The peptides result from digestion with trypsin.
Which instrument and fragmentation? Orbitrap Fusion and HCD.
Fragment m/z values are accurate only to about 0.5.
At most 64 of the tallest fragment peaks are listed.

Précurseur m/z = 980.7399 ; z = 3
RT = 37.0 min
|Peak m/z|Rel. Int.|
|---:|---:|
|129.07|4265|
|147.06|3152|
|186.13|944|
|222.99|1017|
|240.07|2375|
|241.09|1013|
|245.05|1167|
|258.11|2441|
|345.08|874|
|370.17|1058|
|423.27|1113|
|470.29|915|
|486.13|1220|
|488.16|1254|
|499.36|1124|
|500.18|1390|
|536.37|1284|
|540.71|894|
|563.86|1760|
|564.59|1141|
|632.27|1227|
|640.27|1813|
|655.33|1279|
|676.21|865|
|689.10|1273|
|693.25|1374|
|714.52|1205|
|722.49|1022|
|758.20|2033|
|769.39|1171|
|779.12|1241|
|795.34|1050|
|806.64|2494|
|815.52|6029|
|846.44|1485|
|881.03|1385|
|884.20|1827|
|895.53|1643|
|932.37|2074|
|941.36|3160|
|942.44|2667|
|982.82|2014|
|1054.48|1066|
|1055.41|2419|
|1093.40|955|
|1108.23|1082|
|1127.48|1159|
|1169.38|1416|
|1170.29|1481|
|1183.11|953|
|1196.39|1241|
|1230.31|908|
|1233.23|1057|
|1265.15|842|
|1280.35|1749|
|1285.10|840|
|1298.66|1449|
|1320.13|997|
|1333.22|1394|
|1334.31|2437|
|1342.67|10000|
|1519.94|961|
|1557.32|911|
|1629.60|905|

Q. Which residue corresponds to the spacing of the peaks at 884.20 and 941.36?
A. The observed gap, 57.16, agrees with the residue mass of glycine (G), 57.02.

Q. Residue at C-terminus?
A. K = lysine.

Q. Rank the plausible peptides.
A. EQPQGSRDNNEEEEEDIGEDSQFMK (99%)

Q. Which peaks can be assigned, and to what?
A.
- 129.07: y(1)-H2O
- 147.06: y(1)
- 240.07: b(2)-H2O
- 258.11: b(2)
- 563.86: b(10)^2
- 640.27: y(5)
- 693.25: b(12)^2
- 714.52: y(12)^2
- 779.12: y(13)^2
- 884.20: y(7)
- 941.36: y(8)
- 1054.48: y(9)
- 1093.40: b(19)^2
- 1169.38: y(10)
- 1298.66: y(11)

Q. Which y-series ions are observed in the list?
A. y1, y5, y7, y8, y9, y10, y11, y12 and y13.

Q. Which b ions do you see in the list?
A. b2, b10, b12 and b19.